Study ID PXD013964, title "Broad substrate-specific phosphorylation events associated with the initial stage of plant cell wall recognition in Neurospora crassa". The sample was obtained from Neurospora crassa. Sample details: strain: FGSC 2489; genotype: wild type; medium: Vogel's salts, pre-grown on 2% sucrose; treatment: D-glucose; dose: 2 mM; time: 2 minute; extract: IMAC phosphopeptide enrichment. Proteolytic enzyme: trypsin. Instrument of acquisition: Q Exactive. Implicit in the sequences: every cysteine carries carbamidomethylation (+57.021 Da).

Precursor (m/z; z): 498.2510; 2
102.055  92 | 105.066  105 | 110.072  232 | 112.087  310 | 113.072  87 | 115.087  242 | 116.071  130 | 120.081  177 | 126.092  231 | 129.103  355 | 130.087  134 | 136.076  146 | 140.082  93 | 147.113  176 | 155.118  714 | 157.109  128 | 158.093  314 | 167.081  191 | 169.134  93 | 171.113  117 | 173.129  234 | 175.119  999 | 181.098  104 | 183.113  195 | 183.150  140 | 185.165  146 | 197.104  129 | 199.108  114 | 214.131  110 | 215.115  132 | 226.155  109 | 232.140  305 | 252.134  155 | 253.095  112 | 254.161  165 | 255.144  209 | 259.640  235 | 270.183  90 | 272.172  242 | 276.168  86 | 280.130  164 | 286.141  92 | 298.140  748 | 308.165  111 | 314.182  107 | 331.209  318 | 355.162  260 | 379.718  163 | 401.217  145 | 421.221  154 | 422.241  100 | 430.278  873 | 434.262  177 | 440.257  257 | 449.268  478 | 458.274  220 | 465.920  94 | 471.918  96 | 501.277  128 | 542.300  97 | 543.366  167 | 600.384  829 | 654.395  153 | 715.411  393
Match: S(+79.97)LDGIVVGR - confident, 99%
Calculated monoisotopic mass: 994.4849 Da
Matched intensity: 46%
Bond coverage: 7 of 8
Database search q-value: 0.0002
Observed mass: 994.487 Da
Order not shown by the fragments: S1-L2
Explained peaks: {"y1": 175.119, "y4": 430.278, "y6": 600.384, "b3-98": 298.140, "y7": 715.411, "y3": 331.209, "y1-17": 158.093, "imm(R-17)": 112.087, "y2": 232.140, "b4-98": 355.162, "b2-98": 183.113, "y5": 543.366, "y2-17": 215.115, "y1-18": 157.109, "int. GI": 171.113, "a2": 253.095, "y2-18": 214.131, "y3-17": 314.182, "int. LDG": 286.141, "int. GIV": 270.183}